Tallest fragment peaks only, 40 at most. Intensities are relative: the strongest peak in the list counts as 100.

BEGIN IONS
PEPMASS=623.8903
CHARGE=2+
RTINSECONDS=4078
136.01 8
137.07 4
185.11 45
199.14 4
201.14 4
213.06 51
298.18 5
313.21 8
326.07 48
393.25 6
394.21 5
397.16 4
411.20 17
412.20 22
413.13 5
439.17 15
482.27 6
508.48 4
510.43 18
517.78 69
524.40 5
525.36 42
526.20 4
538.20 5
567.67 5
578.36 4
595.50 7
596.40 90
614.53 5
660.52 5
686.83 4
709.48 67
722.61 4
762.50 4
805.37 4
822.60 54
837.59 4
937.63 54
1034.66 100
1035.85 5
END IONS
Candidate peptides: {"LVPDLLAIVQR[+10.0083]": "very strong"}
PTMs: a heavy SILAC label on R11; Elemental formula: C51[13C]6H101N11[15N]4O15; Calculated mass: 1245.7684 Da; Error: -1.9 ppm; Intensity explained: 79%; Backbone bonds with an ion: 9 of 10; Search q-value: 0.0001; Species: Homo sapiens; Order not shown by the fragments: L1-V2
Fragment assignments: 1034.66 [y9], 596.40 [y5], 517.78 [y9 2+], 709.48 [y6], 822.60 [y7], 937.63 [y8], 213.06 [b2], 185.11 [y1], 525.36 [y4], 412.20 [y3], 510.43 [a5], 313.21 [y2], 413.13 [y3 isotope], 538.20 [b5], 1035.85 [y9 isotope], 722.61 [b7], 526.20 [y4 isotope], 578.36 [y5-H2O]

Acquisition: organism=Homo sapiens. Recorded for this sample: strain: HEK293 Flp-In T-REx; material: whole cell lysate; medium: SILAC DMEM high glucose with 10% dialyzed FBS; time: 72 h after siRNA transfection; silac mix: TRABD siRNA versus non-targeting siRNA. Proteolysis was carried out with trypsin. Acquisition: HCD on Orbitrap Ascend. Fragment masses are of low resolution, good to about 0.5 m/z.